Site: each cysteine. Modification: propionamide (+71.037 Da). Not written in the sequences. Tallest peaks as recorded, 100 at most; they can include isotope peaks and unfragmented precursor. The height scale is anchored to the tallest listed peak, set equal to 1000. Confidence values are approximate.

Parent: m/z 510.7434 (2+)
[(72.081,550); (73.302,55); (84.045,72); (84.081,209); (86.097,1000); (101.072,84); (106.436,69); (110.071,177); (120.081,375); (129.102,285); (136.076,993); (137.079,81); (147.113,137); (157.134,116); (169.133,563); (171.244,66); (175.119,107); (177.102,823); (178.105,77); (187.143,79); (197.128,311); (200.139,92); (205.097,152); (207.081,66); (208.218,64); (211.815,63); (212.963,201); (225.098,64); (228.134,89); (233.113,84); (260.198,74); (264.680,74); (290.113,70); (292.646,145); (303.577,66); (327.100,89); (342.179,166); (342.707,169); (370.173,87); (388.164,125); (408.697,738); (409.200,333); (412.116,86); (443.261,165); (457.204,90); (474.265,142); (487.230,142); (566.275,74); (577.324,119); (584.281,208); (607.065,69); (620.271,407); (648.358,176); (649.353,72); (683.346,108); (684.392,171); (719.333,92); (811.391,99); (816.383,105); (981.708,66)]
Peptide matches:
* GFPVYSHVD (99%)
Theoretical neutral mass: 1019.4712 Da
Bonds covered: 6 of 8
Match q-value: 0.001
Taxon: Bos taurus
Neutral mass: 1019.472 Da
Peptide ends: one end was not made by the enzyme
Ion assignments: [(72.081, "imm. V"), (110.071, "imm. H"), (120.081, "imm. F"), (136.076, "imm. Y"), (137.079, "imm. Y isotope"), (169.133, "internal PV-CO"), (177.102, "a2"), (178.105, "a2 isotope"), (197.128, "internal PV"), (205.097, "b2"), (225.098, "internal SH"), (233.113, "y2"), (370.173, "y3"), (388.164, "internal YSH"), (408.697, "y7++"), (409.200, "y7++ isotope"), (457.204, "y4"), (487.230, "internal VYSH"), (584.281, "internal PVYSH"), (620.271, "y5"), (683.346, "internal PVYSHV"), (719.333, "y6"), (816.383, "y7")]

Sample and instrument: Sample: Bos taurus. Recorded for this sample: strain: German Holstein; material: kidney cortex and medulla; medium: total mixed ration, 15% crude protein. Peptides were produced with trypsin as the protease. The data come from Q Exactive HF.